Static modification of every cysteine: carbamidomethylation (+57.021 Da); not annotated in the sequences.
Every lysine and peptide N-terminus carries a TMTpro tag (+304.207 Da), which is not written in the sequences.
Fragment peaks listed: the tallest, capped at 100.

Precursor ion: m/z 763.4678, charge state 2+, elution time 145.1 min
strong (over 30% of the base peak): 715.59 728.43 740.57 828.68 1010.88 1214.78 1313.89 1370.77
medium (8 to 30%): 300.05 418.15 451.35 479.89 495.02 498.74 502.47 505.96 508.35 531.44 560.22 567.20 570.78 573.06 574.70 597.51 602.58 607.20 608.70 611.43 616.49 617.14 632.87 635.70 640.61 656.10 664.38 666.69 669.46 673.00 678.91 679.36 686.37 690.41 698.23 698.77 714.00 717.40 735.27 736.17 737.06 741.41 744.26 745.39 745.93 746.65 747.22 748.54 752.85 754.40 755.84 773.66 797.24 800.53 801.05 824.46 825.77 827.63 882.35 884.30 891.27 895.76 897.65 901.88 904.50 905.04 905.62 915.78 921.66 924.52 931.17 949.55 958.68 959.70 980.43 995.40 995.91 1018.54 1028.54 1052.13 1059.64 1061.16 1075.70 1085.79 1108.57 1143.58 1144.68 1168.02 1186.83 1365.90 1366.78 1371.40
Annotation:
* 611.43 = y6
* 698.23 = y7
* 924.52 = y9
* 1108.57 = y11
* 531.44 = b2
* 602.58 = b3
* 715.59 = b4
* 828.68 = b5
* 915.78 = b6
* 1085.79 = b8
* 1214.78 = b9
* 1313.89 = b10
* 1370.77 = b11
* 897.65 = b6-H2O
* 1010.88 = b7-H2O
Sequences that fit:
- LLALLSLGEVGH | 0.99
Modified residues: only the fixed ones | Precursor error: +0.7 ppm | Explained intensity: 32% | Backbone bonds with an ion: 10 of 11 | Species: Mus musculus | Order not shown by the fragments: L7-G8

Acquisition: The analysed material came from Mus musculus. Conditions of this sample: material: retina; mixed conditions: nine mouse strains at 4, 12 and 18 months, both sexes, plus pooled carrier channel. The sample was digested using trypsin. Tandem mass spectra were obtained on Orbitrap Eclipse by means of CID fragmentation. Fragment masses are of low resolution, good to about 0.5 m/z.